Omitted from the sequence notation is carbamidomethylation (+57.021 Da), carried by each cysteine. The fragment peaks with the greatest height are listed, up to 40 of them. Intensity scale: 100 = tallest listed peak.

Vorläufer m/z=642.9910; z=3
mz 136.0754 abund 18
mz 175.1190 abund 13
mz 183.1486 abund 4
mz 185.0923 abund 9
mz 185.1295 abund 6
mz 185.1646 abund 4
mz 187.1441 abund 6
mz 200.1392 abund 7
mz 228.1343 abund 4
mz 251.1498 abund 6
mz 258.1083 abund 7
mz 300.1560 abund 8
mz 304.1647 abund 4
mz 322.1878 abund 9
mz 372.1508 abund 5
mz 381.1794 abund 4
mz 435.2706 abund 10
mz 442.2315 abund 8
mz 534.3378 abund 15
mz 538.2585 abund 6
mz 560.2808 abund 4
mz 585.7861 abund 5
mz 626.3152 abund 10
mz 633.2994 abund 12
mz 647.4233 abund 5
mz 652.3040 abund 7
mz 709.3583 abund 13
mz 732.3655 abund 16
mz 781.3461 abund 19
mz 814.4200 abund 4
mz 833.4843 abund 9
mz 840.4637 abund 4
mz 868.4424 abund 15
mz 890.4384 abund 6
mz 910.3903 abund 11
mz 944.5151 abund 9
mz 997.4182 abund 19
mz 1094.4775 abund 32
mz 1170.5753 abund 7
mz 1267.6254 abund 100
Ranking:
1. IHAIVLADPSEENAYER - 0.99
PTMs: none
Elemental formula: C84H131N23O29
Source protein: Anthranilate synthase component 1 (trpE, P20580)
Organism: Pseudomonas aeruginosa
Order not shown by the fragments: I1-H2, A7-D8, A14-Y15
Peak identities:
1094.4775  y9
781.3461  y6
997.4182  y8
136.0754  immonium Y
534.3378  b5
175.1190  y1
910.3903  y7
435.2706  b4
185.0923  internal PS
322.1878  b3
833.4843  b8
300.1560  internal LAD
652.3040  y5
538.2585  y4
251.1498  b2
185.1295  internal AI
647.4233  b6
304.1647  y2

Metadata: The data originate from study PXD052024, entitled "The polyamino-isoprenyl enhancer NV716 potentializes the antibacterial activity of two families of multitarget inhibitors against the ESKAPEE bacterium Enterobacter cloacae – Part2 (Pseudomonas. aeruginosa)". In terms of species, the sample is from Pseudomonas aeruginosa BWHPSA046. The proteins were cleaved with trypsin. Instrument for these spectra: Q Exactive Plus. Fragment m/z values are singly charged equivalents where a charge could be assigned, and as recorded otherwise.